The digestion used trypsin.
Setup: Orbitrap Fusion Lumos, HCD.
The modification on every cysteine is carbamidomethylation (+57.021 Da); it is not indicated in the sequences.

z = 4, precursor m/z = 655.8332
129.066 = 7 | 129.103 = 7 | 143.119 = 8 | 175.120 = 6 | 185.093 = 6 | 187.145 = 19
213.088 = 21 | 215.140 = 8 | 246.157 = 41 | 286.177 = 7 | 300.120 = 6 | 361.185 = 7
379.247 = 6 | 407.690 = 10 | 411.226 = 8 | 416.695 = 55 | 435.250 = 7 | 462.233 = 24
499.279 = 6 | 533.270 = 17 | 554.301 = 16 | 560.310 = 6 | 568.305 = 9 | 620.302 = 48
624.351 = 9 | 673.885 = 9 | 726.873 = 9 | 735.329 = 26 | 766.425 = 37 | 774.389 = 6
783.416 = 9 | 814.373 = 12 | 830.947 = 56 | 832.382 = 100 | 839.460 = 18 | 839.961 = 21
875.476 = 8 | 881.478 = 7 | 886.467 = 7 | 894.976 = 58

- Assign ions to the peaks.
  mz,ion
175.12,y1 +R
246.16,y2 +A
361.19,y3 +D
462.23,y4 +T
533.27,y5 +A
620.30,y6 +S
735.33,y7 +D
832.38,y8 +P
416.70,y8^2
379.25,b3 +KLH
435.25,b7^2
499.28,b8^2 +Q
624.35,b10^2 +LH
673.89,b11^2 +V
766.43,b13^2 +GQ
830.95,b14^2 +E
554.30,b14^3
894.98,b15^2 +Q
814.37,y8-18
407.69,y8-18^2
886.47,b15-17^2
185.09,int PD-28
187.15,int TL-28
213.09,int PD
215.14,int TL
300.12,int PDS

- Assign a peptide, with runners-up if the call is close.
  1. KLHFETLQLHVGQEQPDSATDAR: 99%

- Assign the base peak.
  The signal at m/z 832.382 is annotated y8: the last 8 residues (PDSATDAR), charge 1+.

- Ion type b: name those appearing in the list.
  b3, b7, b8, b10, b11, b13, b14 and b15.

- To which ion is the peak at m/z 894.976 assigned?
  The identity of the m/z 894.976 peak is b15^2: the first 15 residues (KLHFETLQLHVGQEQ), charge 2+.

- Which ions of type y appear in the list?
  y1, y2, y3, y4, y5, y6, y7 and y8.